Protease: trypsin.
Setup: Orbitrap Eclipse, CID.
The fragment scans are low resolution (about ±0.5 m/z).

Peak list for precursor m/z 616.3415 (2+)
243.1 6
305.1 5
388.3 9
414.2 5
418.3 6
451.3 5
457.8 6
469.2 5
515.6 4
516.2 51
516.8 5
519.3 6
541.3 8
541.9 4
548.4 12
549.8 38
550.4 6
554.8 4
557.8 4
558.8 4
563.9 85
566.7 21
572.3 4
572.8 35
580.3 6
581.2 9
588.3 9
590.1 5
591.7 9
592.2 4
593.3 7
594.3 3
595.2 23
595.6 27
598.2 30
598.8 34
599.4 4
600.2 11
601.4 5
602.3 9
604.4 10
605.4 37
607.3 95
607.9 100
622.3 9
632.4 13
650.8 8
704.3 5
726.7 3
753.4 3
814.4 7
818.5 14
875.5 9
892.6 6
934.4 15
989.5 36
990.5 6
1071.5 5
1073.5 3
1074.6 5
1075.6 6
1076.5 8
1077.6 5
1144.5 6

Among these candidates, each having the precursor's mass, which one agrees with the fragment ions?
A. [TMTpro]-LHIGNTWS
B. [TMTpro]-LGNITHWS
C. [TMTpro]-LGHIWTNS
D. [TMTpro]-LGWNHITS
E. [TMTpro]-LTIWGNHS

Candidate E. How many b and y ions does each candidate match? 3 for A, 3 for B, 3 for C, 3 for D and 11 for E.

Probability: 99%
Peak assignments:
243.1	y2
414.2	y4
418.3	b1
519.3	b2
563.9	b7^2
600.2	y5
604.4	a3
607.3	prec-H2O^2
632.4	b3
814.4	y7
818.5	b4
875.5	b5
989.5	b6
990.5	b6 13C